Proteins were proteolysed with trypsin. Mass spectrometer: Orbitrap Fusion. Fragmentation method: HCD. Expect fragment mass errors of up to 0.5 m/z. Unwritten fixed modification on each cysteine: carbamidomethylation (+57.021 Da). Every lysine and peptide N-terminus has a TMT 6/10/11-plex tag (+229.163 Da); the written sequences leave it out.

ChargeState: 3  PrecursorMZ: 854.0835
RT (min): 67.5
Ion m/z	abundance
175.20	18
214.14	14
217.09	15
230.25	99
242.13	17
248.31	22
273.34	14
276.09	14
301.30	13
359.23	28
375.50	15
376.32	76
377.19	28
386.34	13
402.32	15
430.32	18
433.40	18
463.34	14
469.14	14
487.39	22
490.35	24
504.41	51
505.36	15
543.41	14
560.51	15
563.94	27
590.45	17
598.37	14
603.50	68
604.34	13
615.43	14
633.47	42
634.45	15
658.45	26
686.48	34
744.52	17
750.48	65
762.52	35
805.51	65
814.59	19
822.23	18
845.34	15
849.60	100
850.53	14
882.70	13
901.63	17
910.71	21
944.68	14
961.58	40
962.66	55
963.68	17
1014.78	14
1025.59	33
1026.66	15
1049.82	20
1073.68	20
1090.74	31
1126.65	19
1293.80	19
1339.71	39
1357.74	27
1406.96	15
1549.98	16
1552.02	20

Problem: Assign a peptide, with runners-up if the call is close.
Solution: EMLM(ox)CDTSGSIQLSEEQK
Probability: 0.99

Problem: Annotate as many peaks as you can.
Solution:
- 376.32: y(1)
- 504.41: y(2)
- 633.47: y(3)
- 762.52: y(4)
- 849.60: y(5)
- 962.66: y(6)
- 1090.74: y(7)
- 359.23: b(1)
- 490.35: b(2)
- 603.50: b(3)
- 750.48: b(4)
- 1025.59: b(6)
- 1126.65: b(7)
- 1357.74: b(10)
- 487.39: y(2)-NH3
- 615.43: y(3)-H2O
- 744.52: y(4)-H2O
- 944.68: y(6)-H2O
- 1073.68: y(7)-NH3
- 1339.71: b(10)-H2O
- 377.19: y(1) 13C
- 505.36: y(2) 13C
- 604.34: b(3) 13C
- 634.45: y(3) 13C
- 850.53: y(5) 13C
- 963.68: y(6) 13C
- 1026.66: b(6) 13C

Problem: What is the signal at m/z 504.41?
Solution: m/z 504.41 corresponds to y(2), i.e. the last 2 residues (QK), charge 1+.

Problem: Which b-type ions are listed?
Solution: b1, b2, b3, b4, b6, b7 and b10.

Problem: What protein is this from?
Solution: Rac GTPase-activating protein 1 (RACGAP1, Q9H0H5), residues 105 to 122.